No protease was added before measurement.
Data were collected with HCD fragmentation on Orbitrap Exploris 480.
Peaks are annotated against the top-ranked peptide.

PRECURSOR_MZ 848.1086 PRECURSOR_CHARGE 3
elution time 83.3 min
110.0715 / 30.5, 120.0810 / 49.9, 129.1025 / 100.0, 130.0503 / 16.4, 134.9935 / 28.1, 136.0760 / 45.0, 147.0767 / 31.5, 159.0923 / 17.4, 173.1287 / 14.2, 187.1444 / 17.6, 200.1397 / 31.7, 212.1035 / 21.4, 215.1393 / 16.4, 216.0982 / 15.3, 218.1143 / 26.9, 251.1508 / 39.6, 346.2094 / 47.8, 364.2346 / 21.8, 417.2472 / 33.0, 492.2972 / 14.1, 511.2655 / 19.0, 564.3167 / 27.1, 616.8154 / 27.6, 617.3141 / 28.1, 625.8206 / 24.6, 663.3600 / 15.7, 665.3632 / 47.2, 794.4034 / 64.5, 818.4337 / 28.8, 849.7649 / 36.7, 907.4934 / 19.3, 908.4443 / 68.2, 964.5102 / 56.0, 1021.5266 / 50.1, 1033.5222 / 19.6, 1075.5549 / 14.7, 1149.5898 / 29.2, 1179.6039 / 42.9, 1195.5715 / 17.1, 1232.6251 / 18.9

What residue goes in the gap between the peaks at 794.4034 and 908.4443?
The residue mass of asparagine (N) is 114.0429, which matches the gap of 114.0409.

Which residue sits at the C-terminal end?
That is glutamine (Q).

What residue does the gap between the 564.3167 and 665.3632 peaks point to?
Spacing 101.0465 -> threonine (T), residue mass 101.0477.

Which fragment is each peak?
110.0715 imm(H), 120.0810 imm(F), 130.0503 y1-NH3, 147.0767 y1, 187.1444 TL-CO internal, 200.1397 AK internal, 215.1393 TL internal, 216.0982 SQ internal, 218.1143 y2, 251.1508 b2, 346.2094 y3, 364.2346 b3, 417.2472 y4, 492.2972 b4, 511.2655 b9^2, 564.3167 y5, 616.8154 b11-H2O^2, 617.3141 b11-H2O^2 isotope, 625.8206 b11^2, 663.3600 b6, 665.3632 y6, 794.4034 b7, 907.4934 y8, 908.4443 b8, 964.5102 y9, 1021.5266 b9, 1075.5549 y10-NH3, 1149.5898 b10, 1179.6039 y11, 1232.6251 b11-H2O

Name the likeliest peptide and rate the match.
IHIQNGMNLQTLSQGLETFAKAQ, firm

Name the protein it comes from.
Magnesium-dependent phosphatase 1 (MDP1, Q86V88, Homo sapiens), residues 139 to 161.

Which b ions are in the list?
b2, b3, b4, b6, b7, b8, b9, b10 and b11.